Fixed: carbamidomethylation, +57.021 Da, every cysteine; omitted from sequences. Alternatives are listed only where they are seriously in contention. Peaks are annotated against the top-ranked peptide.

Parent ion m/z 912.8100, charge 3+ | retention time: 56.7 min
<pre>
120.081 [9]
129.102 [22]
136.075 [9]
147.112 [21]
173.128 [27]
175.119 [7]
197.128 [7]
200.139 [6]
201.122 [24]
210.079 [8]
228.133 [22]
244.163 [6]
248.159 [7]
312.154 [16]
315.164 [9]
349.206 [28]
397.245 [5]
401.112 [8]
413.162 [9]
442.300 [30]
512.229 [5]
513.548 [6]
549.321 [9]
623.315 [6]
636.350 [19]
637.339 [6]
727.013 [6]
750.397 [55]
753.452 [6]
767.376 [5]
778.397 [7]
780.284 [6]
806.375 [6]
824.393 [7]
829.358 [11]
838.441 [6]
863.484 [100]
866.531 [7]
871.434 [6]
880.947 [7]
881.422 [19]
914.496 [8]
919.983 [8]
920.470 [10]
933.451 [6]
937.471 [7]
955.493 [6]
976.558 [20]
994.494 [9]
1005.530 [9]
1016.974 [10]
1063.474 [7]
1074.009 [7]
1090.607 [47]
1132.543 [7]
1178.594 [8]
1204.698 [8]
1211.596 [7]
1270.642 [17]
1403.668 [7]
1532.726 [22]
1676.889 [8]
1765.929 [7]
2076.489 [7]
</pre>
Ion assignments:
147.112: y1
248.159: y2
349.206: y3
549.321: y5
636.350: y6
750.397: y7
863.484: y8
976.558: y9
1090.607: y10
442.300: b4
753.452: b7
866.531: b8
1270.642: b12
1532.726: b14
129.102: y1-H2O
173.128: int. IS-CO
197.128: int. PV
200.139: int. LN-CO
201.122: int. IS
228.133: int. LN
312.154: int. PVD
315.164: int. INS
397.245: int. SIPV
Rank 1: KISIPVDISDSDMMLNIINSSITTK picked at isotope +1
Estimated confidence: good
Modified residues: none; Formula: C117H203N29O41S2; Bond coverage: 14 of 24; Protein: T-complex protein 1 subunit gamma (CCT3, P49368); Residues: 139-163; Precursor neutral mass: 2735.408 Da (M+1 peak); Residues whose order the peaks leave open: K1-I4, P5-D7, S9-D12, S21-I22

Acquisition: Origin (species): Homo sapiens. Proteins were subjected to digestion with trypsin. The technique used to fragment the peptides was HCD.